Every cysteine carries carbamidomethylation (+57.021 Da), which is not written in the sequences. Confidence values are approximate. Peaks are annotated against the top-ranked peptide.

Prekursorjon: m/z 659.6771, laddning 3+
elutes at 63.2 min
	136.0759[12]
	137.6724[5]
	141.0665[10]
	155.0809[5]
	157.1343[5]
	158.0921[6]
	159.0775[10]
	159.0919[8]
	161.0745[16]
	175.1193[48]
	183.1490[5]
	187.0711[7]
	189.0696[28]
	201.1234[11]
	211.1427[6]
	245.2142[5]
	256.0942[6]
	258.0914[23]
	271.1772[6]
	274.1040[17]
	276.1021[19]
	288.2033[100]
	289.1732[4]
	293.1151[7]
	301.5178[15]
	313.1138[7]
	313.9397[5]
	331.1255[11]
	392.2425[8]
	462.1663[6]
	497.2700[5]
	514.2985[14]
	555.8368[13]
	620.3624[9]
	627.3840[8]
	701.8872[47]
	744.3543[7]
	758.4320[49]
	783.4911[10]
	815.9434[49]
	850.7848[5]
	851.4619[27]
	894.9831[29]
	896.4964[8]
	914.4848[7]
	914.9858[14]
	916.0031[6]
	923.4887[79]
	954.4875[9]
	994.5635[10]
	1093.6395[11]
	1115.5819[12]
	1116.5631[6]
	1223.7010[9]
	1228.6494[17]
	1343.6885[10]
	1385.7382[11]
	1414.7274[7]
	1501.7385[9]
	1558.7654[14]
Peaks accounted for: 175.12 (y1) | 288.20 (y2) | 514.30 (y4) | 627.38 (y5) | 783.49 (y6) | 392.24 (y6 2+) | 555.84 (y9 2+) | 620.36 (y10 2+) | 701.89 (y11 2+) | 758.43 (y12 2+) | 815.94 (y13 2+) | 851.46 (y14 2+) | 894.98 (y15 2+) | 923.49 (y16 2+) | 189.07 (b2) | 276.10 (b3) | 462.17 (b5) | 158.09 (y1-NH3) | 271.18 (y2-NH3) | 497.27 (y4-NH3) | 994.56 (y8-NH3) | 1093.64 (y9-NH3) | 1385.74 (y11-NH3) | 914.48 (y16-H2O 2+) | 914.99 (y16-NH3 2+) | 258.09 (b3-H2O) | 161.07 (a2) | 141.07 (int. SA-H2O) | 159.08 (int. SA) | 183.15 (int. LP-CO) | 187.07 (int. AD) | 211.14 (int. LP) | 256.09 (int. SAD-H2O) | 274.10 (int. SAD) | 293.12 (int. YE) | 331.13 (int. GSAD) | 136.08 (imm. Y)
Putative peptide: MGSADIYEVVERLPEIR
Assignment confidence: 99%
Also possible: none in contention
Precursor mass error: +2.9 ppm; Matched intensity: 80%; Backbone bonds with an ion: 13 of 16; Taxon: Streptomyces peucetius

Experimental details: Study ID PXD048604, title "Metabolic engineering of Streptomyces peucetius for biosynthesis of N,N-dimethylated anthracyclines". Source organism: Streptomyces peucetius subsp. caesius. The digesting enzyme was trypsin. The peptide ions were fragmented by HCD; the mass spectrometer was Q Exactive HF.